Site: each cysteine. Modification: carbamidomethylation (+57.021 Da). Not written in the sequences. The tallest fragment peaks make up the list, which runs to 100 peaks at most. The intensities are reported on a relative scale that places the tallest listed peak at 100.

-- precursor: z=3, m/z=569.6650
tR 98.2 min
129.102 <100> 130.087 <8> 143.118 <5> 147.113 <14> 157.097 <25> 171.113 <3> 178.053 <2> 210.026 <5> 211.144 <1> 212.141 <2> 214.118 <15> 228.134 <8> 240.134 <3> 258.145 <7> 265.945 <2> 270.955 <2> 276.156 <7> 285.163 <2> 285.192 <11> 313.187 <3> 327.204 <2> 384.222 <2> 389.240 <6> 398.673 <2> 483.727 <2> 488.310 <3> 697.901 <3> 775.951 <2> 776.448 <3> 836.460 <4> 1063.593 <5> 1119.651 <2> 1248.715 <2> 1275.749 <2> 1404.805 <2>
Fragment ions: y1+ (147.11) | y2+ (276.16) | y3+ (389.24) | y4+ (488.31) | y13++ (697.90) | y15++ (775.95) | b2+ (157.10) | b3+ (214.12) | b4+ (313.19) | b5+ (384.22) | y1-NH3+ (130.09) | y2-H2O+ (258.15) | a2+ (129.10) | a4+ (285.19) | internal VA-CO (143.12) | internal VA (171.11) | internal GVA (228.13) | internal VGVA (327.20) | y15++ 13C (776.45)
Leading candidate: GVGVAVPRPSVAEVLEK, confident
Elemental formula: C76H131N21O23; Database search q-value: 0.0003; Protein match: Small ribosomal subunit protein bS18c (CHLRE_09g388282v5, A0A2K3DDW6); Taxon: Chlamydomonas reinhardtii; Observed mass: 1705.973 Da; Residues whose order the peaks leave open: G1-V2, V6-E13

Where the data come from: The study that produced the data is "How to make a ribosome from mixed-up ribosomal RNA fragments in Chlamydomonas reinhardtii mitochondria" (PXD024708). The sample comes from Chlamydomonas reinhardtii. The peptides come from proteins digested with trypsin. Which instrument? Q Exactive.